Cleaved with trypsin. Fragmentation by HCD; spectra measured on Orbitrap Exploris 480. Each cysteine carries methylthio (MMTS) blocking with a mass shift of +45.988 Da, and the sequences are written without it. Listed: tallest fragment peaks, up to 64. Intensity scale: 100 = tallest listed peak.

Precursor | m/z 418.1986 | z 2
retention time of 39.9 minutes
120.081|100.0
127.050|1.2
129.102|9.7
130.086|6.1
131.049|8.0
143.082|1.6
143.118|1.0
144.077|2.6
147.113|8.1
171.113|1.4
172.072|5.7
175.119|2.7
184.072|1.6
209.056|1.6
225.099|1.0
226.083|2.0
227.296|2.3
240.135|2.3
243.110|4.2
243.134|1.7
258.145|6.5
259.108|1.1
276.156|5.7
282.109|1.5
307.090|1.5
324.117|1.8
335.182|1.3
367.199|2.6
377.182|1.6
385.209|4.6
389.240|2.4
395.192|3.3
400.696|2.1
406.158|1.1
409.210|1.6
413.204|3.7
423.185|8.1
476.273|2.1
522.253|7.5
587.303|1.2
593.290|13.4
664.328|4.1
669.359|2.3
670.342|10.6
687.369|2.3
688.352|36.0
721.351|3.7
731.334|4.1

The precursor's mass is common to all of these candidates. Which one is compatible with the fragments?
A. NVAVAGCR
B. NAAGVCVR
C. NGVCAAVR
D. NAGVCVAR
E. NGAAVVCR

(E)

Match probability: 99%
Fragment matches: {"a2": 144.077, "b2": 172.072, "y1": 175.119, "b3-18": 225.099, "b3-17": 226.083, "b3": 243.110, "y2-17": 307.090, "y2": 324.117, "y3-17": 406.158, "y3": 423.185, "y4": 522.253, "y5": 593.290, "y6": 664.328, "y7": 721.351}